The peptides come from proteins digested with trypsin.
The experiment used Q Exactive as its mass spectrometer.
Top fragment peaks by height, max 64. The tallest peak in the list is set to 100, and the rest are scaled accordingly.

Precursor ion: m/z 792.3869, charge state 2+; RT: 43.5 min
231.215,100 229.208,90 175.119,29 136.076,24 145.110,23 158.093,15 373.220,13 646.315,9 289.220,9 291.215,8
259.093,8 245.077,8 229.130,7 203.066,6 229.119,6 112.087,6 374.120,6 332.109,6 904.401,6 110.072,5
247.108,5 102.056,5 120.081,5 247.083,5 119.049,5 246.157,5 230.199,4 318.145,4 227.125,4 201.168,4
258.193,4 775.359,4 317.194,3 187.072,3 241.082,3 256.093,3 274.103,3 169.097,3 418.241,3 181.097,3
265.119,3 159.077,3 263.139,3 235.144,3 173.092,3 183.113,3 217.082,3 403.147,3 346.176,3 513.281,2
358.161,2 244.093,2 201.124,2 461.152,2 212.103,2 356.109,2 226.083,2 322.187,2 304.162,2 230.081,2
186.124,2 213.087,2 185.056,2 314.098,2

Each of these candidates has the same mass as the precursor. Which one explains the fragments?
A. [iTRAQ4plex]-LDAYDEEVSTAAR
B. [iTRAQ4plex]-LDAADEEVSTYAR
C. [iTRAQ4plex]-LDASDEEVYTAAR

Answer: C, [iTRAQ4plex]-LDASDEEVYTAAR. Matched b and y ion counts: 6 for A, 4 for B and 9 for C.

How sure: 99%
What each peak is:
102.056 → Imm-E
112.087 → Imm-R-NH3
136.076 → Imm-Y
145.110 → tag ion
158.093 → y1-NH3
175.119 → y1
229.130 → y2-NH3
230.199 → a1
246.157 → y2
256.093 → internal DAS-H2O
258.193 → b1
274.103 → internal DAS
314.098 → internal SDE-H2O
317.194 → y3
332.109 → internal SDE
356.109 → internal DEE-H2O
358.161 → internal EEV
373.220 → b2
374.120 → internal DEE
403.147 → internal ASDE
418.241 → y4
461.152 → internal SDEE
513.281 → b4-H2O
646.315 → b5
775.359 → b6
904.401 → b7